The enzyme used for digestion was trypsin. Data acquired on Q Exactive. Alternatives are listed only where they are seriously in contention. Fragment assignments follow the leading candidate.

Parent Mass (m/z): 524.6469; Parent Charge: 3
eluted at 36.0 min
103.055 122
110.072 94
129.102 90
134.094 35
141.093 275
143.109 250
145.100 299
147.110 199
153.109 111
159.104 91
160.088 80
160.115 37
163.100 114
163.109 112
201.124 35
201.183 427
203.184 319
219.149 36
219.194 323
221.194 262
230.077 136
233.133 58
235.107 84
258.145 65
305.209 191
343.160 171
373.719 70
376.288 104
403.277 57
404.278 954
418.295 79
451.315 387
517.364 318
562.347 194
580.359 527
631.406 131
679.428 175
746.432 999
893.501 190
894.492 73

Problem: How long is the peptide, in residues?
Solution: 8 residues.

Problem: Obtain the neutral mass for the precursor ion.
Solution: Multiplying (m/z − 1.00728) by 3 gives a neutral mass of 1570.919 Da.

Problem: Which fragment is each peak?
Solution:
mz,ion
451.32,y1
580.36,y2
679.43,y3
404.28,b1
517.36,b2
631.41,b3
746.43,b4
893.50,b5
562.35,y2-H2O
376.29,a1
230.08,int ND
343.16,int IND

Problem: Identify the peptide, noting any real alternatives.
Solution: (itraq8)-VINDFVEK(itraq8)
ID confidence: confident